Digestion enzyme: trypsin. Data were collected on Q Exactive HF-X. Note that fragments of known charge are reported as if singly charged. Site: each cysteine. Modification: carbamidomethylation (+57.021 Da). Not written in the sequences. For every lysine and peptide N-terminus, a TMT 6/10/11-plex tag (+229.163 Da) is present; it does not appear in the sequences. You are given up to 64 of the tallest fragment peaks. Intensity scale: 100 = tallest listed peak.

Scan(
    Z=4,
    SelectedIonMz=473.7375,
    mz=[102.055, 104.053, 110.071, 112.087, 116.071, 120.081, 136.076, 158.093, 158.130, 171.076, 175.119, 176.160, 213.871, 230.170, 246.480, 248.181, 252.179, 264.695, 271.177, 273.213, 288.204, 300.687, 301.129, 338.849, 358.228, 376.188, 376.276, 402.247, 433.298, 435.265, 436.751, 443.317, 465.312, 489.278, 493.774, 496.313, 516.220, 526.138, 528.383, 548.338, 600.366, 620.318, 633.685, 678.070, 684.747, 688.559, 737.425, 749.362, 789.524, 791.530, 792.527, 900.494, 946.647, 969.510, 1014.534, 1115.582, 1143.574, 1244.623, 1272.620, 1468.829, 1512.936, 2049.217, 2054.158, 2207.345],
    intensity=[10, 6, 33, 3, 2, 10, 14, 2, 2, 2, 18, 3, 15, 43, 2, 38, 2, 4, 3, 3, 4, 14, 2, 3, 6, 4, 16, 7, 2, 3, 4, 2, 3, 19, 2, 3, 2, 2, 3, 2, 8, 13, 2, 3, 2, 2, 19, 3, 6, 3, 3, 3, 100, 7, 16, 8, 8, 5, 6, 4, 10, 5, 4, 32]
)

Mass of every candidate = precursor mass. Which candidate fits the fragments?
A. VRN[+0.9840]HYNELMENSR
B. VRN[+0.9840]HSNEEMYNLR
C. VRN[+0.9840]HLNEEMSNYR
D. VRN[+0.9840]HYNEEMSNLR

Final answer: D, VRN[+0.9840]HYNEEMSNLR.

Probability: 98%
Explained peaks: y1+ 175.119 | y2+ 288.204 | y3+ 402.247 | y4+ 489.278 | y5+ 620.318 | y6+ 749.362 | b3+ 600.366 | b3++ 300.687 | b4+ 737.425 | b4+++ 246.480 | b5+ 900.494 | b6+ 1014.534 | b6+++ 338.849 | b7+ 1143.574 | b8+ 1272.620 | y1-NH3+ 158.093 | y2-NH3+ 271.177 | a7+ 1115.582 | a8+ 1244.623 | immonium E 102.055 | immonium M 104.053 | immonium H 110.071 | immonium R-NH3 112.087 | immonium Y 136.076 | cleaved tag 230.170